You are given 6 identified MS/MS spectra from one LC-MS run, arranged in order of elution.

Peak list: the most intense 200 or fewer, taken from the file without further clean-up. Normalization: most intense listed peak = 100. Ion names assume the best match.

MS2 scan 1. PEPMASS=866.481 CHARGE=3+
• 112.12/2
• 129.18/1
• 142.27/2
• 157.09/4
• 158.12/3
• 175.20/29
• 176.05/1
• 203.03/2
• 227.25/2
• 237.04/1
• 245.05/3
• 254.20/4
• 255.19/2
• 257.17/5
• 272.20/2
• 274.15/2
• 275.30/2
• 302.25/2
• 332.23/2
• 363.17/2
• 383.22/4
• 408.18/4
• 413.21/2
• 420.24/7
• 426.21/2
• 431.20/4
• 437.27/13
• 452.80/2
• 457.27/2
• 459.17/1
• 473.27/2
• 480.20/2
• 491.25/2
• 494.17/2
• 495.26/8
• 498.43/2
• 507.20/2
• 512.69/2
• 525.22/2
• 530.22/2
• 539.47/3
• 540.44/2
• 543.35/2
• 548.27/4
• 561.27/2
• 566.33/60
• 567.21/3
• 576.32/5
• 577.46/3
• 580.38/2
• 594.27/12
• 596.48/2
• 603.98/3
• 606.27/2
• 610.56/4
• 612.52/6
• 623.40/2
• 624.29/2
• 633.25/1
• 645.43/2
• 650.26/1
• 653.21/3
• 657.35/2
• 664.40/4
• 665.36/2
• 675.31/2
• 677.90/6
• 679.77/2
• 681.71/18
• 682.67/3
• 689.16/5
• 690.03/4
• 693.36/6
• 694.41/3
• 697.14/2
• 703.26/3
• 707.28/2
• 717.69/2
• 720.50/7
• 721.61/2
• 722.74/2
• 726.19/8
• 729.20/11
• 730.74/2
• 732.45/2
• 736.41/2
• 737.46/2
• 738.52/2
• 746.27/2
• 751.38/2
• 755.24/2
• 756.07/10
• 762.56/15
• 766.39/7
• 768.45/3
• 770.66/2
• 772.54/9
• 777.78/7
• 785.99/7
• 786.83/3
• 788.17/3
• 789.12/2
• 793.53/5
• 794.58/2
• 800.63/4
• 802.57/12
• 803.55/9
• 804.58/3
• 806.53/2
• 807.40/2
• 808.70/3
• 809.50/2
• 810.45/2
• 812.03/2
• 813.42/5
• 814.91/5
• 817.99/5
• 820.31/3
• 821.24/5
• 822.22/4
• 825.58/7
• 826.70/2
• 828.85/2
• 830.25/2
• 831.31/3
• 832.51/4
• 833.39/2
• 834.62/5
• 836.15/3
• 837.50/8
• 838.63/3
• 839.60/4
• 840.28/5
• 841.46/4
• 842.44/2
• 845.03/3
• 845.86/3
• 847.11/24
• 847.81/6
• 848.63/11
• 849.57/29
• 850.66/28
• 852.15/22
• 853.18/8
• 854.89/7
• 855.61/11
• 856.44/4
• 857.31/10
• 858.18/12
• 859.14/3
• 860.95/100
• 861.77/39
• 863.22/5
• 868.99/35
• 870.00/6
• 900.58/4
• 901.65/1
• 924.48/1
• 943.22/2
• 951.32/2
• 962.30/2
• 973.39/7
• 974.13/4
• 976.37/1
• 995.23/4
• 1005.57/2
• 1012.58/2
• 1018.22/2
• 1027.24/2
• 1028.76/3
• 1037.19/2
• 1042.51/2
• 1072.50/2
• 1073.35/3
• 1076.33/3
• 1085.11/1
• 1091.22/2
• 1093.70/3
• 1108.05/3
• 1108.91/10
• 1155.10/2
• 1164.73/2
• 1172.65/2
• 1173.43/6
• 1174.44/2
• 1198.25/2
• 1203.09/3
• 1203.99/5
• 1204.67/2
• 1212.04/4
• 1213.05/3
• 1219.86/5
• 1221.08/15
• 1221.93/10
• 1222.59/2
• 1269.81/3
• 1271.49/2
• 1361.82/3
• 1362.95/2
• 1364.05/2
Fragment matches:
- y1, 175.20
- b2, 254.20
- b3, 383.22
- b4-NH3, 437.27
- y7, 675.31
- b22^3, 756.07
- b16^2, 849.57
- y9, 900.58
- y9 isotope, 901.65
- y24^2, 1221.08
Best match: RPEAAKPATTPVPPRKPQSASPASR [0.90]
Matched intensity: 10%
Bonds covered: 7 of 24
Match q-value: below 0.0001
Order taken from the database: A4-K16, P17-Q18, S19-P22, A23-S24

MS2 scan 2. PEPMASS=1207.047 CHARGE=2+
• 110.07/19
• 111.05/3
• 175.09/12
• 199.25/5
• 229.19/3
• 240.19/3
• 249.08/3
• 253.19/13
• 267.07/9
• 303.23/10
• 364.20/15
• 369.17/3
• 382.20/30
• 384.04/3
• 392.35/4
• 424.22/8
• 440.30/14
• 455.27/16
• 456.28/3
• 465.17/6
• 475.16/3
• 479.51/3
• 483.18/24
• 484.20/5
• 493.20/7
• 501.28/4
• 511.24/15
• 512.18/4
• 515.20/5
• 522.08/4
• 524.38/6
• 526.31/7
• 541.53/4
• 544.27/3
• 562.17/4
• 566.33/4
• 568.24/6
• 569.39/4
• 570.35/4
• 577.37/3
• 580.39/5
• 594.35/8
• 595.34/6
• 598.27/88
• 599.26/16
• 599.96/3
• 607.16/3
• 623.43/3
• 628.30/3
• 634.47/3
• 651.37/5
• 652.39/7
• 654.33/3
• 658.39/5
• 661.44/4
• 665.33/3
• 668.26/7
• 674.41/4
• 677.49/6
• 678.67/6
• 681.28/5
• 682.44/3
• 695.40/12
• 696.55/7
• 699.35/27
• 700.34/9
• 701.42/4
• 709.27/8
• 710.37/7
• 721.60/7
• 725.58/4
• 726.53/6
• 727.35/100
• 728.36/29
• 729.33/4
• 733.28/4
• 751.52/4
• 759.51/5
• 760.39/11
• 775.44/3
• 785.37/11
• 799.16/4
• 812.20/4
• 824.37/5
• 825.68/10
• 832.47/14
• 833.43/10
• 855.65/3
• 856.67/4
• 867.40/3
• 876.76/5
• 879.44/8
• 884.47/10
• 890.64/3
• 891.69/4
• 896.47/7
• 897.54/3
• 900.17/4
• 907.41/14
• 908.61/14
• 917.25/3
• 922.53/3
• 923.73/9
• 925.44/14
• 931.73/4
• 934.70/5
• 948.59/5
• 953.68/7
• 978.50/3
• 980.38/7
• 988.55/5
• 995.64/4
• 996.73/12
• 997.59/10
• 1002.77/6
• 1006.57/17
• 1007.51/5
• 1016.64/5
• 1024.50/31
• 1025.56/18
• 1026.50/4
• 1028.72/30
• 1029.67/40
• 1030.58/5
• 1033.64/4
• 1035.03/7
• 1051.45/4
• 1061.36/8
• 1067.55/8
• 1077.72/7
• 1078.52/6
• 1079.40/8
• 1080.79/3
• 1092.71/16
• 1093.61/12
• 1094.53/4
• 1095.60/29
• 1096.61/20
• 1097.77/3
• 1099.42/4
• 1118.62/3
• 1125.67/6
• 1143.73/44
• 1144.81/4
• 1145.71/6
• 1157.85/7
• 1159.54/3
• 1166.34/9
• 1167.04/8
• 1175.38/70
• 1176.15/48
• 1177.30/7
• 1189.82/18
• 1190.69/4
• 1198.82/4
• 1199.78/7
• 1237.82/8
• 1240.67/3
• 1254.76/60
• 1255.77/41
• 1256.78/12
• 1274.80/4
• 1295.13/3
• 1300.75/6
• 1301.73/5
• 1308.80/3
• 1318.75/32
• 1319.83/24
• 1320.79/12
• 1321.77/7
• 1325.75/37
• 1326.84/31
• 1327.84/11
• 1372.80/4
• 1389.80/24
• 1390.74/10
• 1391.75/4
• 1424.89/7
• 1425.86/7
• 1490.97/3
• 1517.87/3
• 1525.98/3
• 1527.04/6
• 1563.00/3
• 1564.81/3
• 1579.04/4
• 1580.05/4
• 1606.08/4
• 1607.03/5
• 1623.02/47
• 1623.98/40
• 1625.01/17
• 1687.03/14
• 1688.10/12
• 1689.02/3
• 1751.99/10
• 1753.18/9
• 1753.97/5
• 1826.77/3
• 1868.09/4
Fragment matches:
- immonium H, 110.07
- y1, 175.09
- b2-H2O, 199.25
- y2, 303.23
- y3, 440.30
- a4, 455.27
- b4-H2O, 465.17
- b4, 483.18
- b4 isotope, 484.20
- b5, 598.27
- b5 isotope, 599.26
- y5, 658.39
- y12^2, 695.40
- a6, 699.35
- b6-H2O, 709.27
- b6, 727.35
- b6 isotope, 728.36
- y6, 759.51
- b7, 824.37
- y7-NH3, 879.44
- y7, 896.47
- b8-H2O, 907.41
- y16^2, 908.61
- b8, 925.44
- y8, 995.64
- b9-H2O, 1006.57
- b9, 1024.50
- b9 isotope, 1025.56
- a10, 1067.55
- y9, 1092.71
- y9 isotope, 1093.61
- b10, 1095.60
- b10 isotope, 1096.61
- y11-H2O, 1300.75
- y11, 1318.75
- y11 isotope, 1319.83
- y12, 1389.80
- y12 isotope, 1390.74
- b14, 1517.87
- y15, 1687.03
- y15 isotope, 1688.10
Best match: SEEHDEPTVAPEPVHTAM(ox)HQR [0.98]
Matched intensity: 35%
Bonds covered: 15 of 20
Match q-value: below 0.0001
Order taken from the database: S1-H4, P11-E12, A17-M18

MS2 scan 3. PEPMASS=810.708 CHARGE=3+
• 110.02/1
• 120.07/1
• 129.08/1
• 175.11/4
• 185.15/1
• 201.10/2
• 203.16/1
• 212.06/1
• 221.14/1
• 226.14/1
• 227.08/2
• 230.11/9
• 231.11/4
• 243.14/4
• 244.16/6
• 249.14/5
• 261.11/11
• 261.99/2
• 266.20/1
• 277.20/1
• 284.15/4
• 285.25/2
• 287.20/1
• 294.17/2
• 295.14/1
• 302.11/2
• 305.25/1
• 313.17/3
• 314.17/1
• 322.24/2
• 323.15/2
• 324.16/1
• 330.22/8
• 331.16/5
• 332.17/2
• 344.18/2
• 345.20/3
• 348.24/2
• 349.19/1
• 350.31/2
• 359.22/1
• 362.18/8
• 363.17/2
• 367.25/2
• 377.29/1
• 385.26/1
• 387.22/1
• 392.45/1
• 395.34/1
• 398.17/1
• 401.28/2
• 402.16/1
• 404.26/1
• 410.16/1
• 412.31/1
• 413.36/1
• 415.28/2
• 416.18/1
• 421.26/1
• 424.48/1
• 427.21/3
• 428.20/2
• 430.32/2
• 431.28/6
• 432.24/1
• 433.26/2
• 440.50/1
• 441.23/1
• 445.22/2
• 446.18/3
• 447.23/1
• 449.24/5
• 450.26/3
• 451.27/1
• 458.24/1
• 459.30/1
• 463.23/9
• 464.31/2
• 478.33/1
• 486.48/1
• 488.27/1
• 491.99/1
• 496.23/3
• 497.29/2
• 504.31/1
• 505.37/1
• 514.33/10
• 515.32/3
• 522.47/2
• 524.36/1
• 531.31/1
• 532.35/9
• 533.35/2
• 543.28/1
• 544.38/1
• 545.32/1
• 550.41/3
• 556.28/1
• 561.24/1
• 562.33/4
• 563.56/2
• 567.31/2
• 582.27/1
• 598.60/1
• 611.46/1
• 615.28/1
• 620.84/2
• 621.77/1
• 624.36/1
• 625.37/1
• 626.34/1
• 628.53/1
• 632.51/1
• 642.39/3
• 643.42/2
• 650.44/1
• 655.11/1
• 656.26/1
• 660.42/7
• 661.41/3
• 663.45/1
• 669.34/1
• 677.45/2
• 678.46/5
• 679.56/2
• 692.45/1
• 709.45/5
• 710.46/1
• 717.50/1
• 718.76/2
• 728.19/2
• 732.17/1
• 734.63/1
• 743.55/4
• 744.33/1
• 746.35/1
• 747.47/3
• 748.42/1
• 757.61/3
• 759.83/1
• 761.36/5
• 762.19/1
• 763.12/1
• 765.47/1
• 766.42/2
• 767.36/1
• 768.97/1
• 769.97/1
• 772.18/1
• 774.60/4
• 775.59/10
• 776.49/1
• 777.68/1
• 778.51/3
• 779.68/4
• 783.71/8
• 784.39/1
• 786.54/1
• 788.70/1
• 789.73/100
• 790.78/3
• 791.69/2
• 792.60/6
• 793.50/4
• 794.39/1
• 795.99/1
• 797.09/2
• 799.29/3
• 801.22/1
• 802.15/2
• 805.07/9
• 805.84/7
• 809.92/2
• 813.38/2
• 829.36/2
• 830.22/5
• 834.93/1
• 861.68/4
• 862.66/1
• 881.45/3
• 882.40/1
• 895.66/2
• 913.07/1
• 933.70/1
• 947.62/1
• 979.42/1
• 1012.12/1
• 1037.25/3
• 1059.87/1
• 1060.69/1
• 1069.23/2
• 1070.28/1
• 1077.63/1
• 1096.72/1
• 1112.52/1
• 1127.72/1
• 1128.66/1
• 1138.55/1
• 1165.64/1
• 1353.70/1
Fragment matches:
- y1, 175.11
- y2-H2O, 313.17
- b11^2, 620.84
- y10^2, 660.42
- b6, 709.45
- b6 isotope, 710.46
- y12^2, 775.59
- parent-H2O^3, 805.07
- y14^2, 861.68
- b8, 881.45
- b8 isotope, 882.40
- y18^2, 1069.23
Best match: HRDQGDGDTEELTELQQM(ox)RR [0.99]
Matched intensity: 9%
Bonds covered: 6 of 19
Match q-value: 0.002
Order taken from the database: H1-R2, D3-D6, G7-D8, T9-E10, L12-R19

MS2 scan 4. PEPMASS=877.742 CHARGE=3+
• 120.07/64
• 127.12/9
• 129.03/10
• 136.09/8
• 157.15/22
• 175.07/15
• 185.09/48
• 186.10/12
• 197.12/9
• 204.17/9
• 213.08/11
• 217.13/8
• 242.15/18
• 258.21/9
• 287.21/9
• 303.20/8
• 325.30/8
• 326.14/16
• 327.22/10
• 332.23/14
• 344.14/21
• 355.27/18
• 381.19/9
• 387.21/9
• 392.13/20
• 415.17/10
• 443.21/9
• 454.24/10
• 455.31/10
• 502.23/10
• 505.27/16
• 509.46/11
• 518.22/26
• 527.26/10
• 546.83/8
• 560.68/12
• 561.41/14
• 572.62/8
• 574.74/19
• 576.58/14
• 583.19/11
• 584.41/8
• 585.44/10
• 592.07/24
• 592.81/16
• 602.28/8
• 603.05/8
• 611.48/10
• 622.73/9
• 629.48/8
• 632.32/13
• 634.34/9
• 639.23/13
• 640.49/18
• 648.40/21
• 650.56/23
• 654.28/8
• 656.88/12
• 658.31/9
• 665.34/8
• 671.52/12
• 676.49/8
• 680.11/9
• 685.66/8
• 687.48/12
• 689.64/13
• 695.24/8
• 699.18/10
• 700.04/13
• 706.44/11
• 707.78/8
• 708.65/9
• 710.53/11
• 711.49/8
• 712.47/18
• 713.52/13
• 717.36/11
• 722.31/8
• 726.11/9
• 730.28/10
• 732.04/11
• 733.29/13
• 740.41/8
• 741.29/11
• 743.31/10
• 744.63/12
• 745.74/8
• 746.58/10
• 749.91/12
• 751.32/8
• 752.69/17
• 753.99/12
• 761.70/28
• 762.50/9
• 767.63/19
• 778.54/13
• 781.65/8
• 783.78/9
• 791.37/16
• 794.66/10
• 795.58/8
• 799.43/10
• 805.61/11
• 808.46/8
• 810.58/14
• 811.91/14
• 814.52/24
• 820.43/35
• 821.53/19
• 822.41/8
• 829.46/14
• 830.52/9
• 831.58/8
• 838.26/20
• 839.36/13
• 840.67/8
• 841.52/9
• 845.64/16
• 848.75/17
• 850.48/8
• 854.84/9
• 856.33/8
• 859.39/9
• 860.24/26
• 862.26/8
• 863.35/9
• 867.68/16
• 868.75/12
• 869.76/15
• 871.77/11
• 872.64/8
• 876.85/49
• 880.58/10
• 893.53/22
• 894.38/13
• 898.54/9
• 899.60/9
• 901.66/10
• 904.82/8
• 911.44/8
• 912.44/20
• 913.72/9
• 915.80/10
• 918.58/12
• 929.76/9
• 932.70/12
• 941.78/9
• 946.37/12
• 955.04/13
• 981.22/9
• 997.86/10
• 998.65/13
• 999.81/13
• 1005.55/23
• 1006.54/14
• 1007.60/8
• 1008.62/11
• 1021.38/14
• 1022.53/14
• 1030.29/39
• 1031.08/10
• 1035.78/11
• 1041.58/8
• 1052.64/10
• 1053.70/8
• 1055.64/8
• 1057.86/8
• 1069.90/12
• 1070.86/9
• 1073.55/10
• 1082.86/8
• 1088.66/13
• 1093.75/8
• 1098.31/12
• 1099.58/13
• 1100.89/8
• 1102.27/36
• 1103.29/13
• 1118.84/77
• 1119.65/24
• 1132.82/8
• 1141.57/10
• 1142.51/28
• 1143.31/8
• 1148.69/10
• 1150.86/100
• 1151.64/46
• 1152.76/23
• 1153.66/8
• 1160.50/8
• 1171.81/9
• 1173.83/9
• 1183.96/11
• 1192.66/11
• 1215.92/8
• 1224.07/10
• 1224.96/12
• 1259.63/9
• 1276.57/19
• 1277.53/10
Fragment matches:
- immonium F, 120.07
- a2 or y1-H2O, 157.15
- y1, 175.07
- b2, 185.09
- b3, 332.23
- y3, 392.13
- y4, 505.27
- y7, 820.43
- y7 isotope, 821.53
- b18^2, 955.04
- y9, 1005.55
- y9 isotope, 1006.54
- y18^2, 1030.29
- y19^2, 1073.55
- y20^2, 1102.27
- y21^2, 1150.86
- y22^2, 1224.07
- y23^2, 1259.63
Best match: IAFPGSPSSHQQELM(ox)QGPMSIGC(cam)R [0.95]; or IAFPGSPSSHQQELMQGPM(ox)SIGC(cam)R [0.05]
Too few site-determining ions to place the modification firmly.
Matched intensity: 18%
Bonds covered: 12 of 23
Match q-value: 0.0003
Order taken from the database: P7-M15, Q16-G17, M19-S20, G22-C23

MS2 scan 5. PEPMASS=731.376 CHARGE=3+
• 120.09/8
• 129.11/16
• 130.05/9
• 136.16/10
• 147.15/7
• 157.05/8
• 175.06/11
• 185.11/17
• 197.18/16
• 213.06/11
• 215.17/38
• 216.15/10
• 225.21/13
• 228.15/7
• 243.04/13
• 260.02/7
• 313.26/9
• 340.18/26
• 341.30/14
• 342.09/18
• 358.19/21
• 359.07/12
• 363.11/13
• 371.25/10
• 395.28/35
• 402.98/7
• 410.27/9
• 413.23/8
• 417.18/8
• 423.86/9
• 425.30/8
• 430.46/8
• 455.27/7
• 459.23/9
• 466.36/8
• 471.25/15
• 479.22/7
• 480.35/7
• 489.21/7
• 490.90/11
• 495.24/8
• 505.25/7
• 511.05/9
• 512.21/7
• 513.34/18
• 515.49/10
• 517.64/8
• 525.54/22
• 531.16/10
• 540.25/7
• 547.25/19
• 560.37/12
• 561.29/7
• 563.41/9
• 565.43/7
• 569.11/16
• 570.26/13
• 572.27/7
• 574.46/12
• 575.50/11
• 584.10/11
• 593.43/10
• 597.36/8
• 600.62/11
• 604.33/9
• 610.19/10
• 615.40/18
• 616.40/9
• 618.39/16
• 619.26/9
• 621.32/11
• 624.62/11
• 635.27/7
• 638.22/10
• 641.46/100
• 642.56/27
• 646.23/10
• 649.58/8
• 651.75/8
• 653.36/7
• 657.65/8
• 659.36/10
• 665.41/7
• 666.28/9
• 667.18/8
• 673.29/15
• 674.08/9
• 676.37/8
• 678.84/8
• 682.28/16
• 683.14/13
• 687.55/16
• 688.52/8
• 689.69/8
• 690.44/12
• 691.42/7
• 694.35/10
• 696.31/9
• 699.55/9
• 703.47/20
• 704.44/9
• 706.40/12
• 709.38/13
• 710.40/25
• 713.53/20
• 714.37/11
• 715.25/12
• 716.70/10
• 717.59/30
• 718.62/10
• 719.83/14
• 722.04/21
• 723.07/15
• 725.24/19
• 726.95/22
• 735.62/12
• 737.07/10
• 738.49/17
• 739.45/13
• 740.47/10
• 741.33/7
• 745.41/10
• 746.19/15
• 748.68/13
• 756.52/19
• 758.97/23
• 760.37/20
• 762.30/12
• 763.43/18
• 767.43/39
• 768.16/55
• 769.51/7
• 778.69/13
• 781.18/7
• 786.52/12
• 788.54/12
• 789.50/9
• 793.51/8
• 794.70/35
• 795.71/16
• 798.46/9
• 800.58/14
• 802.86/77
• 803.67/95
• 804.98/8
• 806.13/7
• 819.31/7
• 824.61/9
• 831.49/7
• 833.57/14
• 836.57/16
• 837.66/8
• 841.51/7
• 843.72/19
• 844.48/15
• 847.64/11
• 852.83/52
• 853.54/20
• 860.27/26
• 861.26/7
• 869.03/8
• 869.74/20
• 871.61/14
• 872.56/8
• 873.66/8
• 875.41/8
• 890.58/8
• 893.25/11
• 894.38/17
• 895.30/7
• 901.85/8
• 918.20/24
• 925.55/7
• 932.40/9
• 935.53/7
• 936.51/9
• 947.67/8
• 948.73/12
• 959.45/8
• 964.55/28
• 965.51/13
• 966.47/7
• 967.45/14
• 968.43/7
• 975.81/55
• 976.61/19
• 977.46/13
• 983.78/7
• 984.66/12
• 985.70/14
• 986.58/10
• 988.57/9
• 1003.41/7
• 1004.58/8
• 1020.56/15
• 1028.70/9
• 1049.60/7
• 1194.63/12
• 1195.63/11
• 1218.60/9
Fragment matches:
- y1, 147.15
- a2, 215.17
- b2, 243.04
- b3, 358.19
- b9^2, 479.22
- b4, 489.21
- y10^2, 618.39
- y5, 641.46
- y5 isotope, 642.56
- b6, 659.36
- y6, 756.52
- y13^2, 767.43
- y14^2, 802.86
- y15^2, 852.83
- y7, 871.61
- y7 isotope, 872.56
- y16^2, 918.20
- y17^2, 975.81
- y8, 984.66
Best match: ELDMVAGLQNHIDDPQLRK [0.99]
Matched intensity: 20%
Bonds covered: 11 of 18
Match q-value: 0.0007
Order taken from the database: E1-L2, G7-Q9, N10-H11, P15-R18

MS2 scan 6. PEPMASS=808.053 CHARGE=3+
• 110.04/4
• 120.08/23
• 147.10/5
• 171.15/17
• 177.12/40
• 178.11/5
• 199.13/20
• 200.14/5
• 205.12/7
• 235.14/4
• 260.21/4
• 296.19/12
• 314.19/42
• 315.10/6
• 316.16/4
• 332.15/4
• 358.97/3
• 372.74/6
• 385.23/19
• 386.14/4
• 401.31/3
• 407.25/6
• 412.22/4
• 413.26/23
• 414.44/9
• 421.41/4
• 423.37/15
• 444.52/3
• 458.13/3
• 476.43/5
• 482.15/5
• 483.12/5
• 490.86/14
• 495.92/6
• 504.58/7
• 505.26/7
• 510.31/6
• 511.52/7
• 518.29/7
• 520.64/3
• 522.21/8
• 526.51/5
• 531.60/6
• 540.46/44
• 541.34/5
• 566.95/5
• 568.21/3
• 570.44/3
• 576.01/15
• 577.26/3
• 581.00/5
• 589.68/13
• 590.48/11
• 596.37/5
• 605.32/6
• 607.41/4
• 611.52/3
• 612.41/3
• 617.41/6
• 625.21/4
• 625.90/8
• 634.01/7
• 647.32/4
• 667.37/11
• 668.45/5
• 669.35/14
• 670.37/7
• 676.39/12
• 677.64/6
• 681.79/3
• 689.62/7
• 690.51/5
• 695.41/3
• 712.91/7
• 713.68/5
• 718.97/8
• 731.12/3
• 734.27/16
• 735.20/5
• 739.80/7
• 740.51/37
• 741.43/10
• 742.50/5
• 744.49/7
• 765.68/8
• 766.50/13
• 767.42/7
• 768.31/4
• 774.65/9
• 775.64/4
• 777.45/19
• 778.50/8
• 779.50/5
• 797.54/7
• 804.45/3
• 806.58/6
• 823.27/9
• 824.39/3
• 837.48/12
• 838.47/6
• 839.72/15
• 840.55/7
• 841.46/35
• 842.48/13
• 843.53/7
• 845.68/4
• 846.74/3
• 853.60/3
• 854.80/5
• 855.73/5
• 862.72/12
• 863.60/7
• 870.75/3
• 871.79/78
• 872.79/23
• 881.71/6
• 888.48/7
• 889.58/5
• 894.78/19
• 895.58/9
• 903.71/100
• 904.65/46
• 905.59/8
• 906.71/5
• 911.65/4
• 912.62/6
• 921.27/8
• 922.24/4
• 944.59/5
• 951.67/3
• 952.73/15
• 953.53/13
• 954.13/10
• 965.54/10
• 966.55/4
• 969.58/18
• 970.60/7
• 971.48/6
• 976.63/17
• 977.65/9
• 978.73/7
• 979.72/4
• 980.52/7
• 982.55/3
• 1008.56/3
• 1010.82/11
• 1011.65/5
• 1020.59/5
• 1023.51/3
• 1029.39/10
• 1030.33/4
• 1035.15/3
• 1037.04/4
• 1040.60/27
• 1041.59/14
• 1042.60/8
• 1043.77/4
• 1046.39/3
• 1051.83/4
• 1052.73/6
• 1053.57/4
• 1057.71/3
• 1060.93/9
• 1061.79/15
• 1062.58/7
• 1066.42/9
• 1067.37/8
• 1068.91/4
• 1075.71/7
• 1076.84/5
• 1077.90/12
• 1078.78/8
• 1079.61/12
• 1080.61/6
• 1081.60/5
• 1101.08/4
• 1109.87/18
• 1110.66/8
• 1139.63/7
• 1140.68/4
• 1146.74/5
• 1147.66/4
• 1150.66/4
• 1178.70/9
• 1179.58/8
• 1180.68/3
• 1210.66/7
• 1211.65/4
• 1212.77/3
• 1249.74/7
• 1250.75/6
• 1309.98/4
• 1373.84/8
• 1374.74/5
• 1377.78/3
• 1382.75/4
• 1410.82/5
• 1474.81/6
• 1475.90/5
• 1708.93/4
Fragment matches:
- immonium F, 120.08
- a2, 177.12
- b2, 205.12
- y2, 260.21
- b4-H2O, 385.23
- b4-H2O isotope, 386.14
- y3, 407.25
- b5, 518.29
- b6, 617.41
- y5, 669.35
- y5 isotope, 670.37
- y6, 740.51
- y6 isotope, 741.43
- y7, 841.46
- y7 isotope, 842.48
- y16-H2O^2, 894.78
- y16^2, 903.71
- y8, 969.58
- y8 isotope, 970.60
- y18^2, 1010.82
- y9, 1040.60
- y9 isotope, 1041.59
- y19^2, 1060.93
- y20^2, 1109.87
- y10, 1139.63
- y10 isotope, 1140.68
- y11, 1210.66
- y11 isotope, 1211.65
- y12, 1373.84
- y12 isotope, 1374.74
- b13, 1382.75
- y13, 1474.81
- y13 isotope, 1475.90
- y15, 1708.93
Best match: GFPTDVPPHTYAVAQTAM(ox)DM(ox)LK [0.99]
Matched intensity: 28%
Bonds covered: 17 of 21
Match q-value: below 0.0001
Order taken from the database: G1-F2, P8-H9, M18-D19, L21-K22

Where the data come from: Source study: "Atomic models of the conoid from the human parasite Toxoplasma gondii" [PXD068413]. The analysed material came from Toxoplasma gondii. Isolated conoid preparation run on 12% Bis-Tris SDS-PAGE, lanes cut into three sections and pooled, in-gel trypsin digestion; 2 h gradient on C18 CSH nanocolumn, Orbitrap Eclipse OT-IT-HCD. The peptides result from digestion with trypsin. Instrument = Orbitrap Eclipse. The fragment scans are low resolution (about ±0.5 m/z).